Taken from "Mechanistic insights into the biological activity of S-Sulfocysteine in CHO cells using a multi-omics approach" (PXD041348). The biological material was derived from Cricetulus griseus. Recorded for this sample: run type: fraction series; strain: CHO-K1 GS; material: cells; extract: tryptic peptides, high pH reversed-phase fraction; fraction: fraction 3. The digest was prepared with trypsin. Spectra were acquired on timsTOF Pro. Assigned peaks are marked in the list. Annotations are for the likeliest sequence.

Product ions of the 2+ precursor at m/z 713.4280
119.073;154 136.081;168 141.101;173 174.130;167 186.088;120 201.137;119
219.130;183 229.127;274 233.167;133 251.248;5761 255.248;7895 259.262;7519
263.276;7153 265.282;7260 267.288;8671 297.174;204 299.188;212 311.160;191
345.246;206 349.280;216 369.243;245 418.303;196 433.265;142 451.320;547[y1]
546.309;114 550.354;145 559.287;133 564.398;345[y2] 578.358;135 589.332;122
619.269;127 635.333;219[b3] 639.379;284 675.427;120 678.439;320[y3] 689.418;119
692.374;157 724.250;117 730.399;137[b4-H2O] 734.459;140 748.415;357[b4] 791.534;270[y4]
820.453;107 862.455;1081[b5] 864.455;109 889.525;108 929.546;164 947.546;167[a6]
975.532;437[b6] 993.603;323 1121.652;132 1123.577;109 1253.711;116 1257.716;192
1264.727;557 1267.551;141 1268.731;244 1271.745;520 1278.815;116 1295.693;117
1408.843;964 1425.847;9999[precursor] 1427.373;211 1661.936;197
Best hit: [+304.2071]-ENSLNIK[+304.2071] (90%)
Chemical formula: C50[13C]14H110N12[15N]4O19
Precursor error: -4.9 ppm
Share of listed intensity explained: 21%
Residues the ladder does not order: E1-S3